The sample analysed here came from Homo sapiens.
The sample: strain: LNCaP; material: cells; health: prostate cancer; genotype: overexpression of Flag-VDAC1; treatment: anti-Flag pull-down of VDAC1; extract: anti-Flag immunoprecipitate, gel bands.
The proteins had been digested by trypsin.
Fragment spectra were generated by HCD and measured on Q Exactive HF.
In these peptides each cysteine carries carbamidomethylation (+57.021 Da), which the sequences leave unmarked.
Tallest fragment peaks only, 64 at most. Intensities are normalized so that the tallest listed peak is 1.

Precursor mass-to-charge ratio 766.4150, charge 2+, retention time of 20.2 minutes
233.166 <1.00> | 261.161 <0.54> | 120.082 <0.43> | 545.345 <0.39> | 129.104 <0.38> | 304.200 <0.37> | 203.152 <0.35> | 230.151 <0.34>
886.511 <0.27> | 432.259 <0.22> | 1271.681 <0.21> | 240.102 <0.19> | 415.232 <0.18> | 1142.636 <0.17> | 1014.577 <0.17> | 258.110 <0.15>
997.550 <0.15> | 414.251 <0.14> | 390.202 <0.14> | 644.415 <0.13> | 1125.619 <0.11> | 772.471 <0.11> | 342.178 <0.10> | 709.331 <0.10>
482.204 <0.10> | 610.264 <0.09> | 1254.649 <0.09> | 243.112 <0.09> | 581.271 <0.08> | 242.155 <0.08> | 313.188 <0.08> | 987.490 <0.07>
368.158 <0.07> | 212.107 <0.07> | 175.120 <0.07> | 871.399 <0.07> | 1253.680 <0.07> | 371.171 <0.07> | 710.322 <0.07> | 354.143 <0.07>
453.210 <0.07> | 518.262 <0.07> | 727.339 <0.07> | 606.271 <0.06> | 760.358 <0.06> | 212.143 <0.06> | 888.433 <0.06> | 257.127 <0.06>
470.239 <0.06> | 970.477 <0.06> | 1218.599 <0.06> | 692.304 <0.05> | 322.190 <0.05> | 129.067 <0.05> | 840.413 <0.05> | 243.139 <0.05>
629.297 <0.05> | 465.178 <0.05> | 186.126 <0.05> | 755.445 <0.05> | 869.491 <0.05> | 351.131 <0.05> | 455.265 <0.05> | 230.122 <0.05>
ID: unidentified
Measured neutral mass: 1530.815 Da